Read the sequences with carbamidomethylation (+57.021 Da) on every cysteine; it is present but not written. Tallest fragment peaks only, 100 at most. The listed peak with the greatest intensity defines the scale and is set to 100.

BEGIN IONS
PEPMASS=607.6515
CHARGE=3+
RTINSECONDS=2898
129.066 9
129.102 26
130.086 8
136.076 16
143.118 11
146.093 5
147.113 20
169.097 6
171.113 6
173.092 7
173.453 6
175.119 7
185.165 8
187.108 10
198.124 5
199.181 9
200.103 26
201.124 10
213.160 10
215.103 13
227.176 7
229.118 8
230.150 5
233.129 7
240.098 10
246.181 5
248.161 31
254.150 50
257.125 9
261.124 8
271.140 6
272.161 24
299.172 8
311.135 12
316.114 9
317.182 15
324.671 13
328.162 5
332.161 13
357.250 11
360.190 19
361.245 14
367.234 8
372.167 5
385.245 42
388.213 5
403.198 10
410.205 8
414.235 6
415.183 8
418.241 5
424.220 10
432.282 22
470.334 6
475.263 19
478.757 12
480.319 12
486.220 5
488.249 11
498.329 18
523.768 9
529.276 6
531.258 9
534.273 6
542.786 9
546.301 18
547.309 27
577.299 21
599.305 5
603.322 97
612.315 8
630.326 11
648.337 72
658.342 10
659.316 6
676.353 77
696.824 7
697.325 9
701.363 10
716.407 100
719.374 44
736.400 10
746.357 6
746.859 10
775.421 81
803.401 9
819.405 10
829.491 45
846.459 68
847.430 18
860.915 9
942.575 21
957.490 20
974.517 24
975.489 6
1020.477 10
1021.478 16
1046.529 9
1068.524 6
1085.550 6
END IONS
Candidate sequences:
- KSTPYAAQQAVEDALTK | almost certain, 99%
Theoretical neutral mass: 1819.9316 Da; Precursor error: +0.6 ppm; Explained intensity: 54%; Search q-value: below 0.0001; Taxon: Sulfurospirillum multivorans; Measured neutral mass: 1819.933 Da; Residues the ladder does not order: K1-T3
Assignments: 129.102 -> y1-H2O; 130.086 -> y1-NH3; 136.076 -> imm Y; 143.118 -> internal-AV-CO; 147.113 -> y1; 171.113 -> internal-AV; 198.124 -> b2-H2O; 200.103 -> internal-AQ; 201.124 -> internal-VE-CO; 229.118 -> internal-VE; 230.150 -> y2-H2O; 233.129 -> internal-PY-CO; 248.161 -> y2; 257.125 -> internal-QQ; 261.124 -> internal-PY; 271.140 -> internal-AAQ; 299.172 -> b3-H2O; 316.114 -> internal-EDA; 317.182 -> b3; 324.671 -> b6++; 328.162 -> internal-AQQ; 332.161 -> internal-PYA; 360.190 -> b7++; 361.245 -> y3; 388.213 -> y7++; 403.198 -> internal-PYAA; 414.235 -> b4; 415.183 -> internal-AVED; 424.220 -> b8++; 432.282 -> y4; 478.757 -> y9-H2O++; 488.249 -> b9++; 523.768 -> b10++; 531.258 -> internal-PYAAQ; 542.786 -> y10-H2O++; 547.309 -> y5; 577.299 -> b5; 630.326 -> b6-H2O; 648.337 -> b6; 658.342 -> y6-H2O; 659.316 -> internal-PYAAQQ; 676.353 -> y6; 701.363 -> b7-H2O; 719.374 -> b7; 775.421 -> y7; 846.459 -> y8; 847.430 -> b8; 974.517 -> y9; 975.489 -> b9; 1046.529 -> b10; 1085.550 -> y10-NH3
Likely also present: ATVLIIGAGGVSR (2+), giving 173.092 -> b2; 175.119 -> y1; 272.161 -> b3; 385.245 -> b4; 418.241 -> y4; 475.263 -> y5; 498.329 -> b5; 546.301 -> y6; 603.322 -> y7; 716.407 -> y8; 829.491 -> y9; 942.575 -> y10

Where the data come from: Organisms in this study: Sulfurospirillum multivorans and Sulfurospirillum cavolei NBRC 109482. Experimental condition: material: cells; extract: crude extract, short SDS gel cleanup. enzyme=trypsin. These are HCD spectra acquired on Orbitrap Fusion.